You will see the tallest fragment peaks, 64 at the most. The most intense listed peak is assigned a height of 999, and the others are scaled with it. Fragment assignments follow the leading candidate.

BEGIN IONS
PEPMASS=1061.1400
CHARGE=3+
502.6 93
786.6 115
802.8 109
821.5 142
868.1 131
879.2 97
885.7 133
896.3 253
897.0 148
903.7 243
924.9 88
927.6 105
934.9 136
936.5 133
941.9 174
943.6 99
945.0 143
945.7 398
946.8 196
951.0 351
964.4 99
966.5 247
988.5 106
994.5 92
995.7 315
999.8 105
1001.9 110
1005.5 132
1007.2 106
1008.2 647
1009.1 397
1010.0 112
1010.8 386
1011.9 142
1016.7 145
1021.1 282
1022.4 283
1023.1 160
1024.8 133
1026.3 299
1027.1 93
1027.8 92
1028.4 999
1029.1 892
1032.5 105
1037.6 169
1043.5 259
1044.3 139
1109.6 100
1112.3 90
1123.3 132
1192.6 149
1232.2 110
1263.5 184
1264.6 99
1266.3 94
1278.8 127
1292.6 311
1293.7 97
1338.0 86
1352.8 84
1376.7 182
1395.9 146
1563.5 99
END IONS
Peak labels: nothing assigned
Assignment: no confident match

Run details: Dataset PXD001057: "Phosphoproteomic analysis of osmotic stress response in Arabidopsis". The biological material was derived from Arabidopsis thaliana. The study identifies Arabidopsis proteins whose phosphorylation changes quickly after hyperosmotic stress (5 min of 0.3 M mannitol). Discovery runs used reciprocal 15N metabolic labeling, each run mixing a treated and a control sample. SCX fractions of the soluble fraction were TiO2-enriched and analysed on an LTQ Orbitrap; targeted SRM validation was done separately. Experimental condition: strain: Columbia-0; genotype: wild type; time: 10 d growth, 5 min treatment; medium: modified Murashige and Skoog liquid medium with 1% sucrose; extract: soluble fraction, phosphopeptides enriched by TiO2; fraction: SCX fraction 8. MS/MS acquired on LTQ Orbitrap. Fragment masses are of low resolution, good to about 0.5 m/z.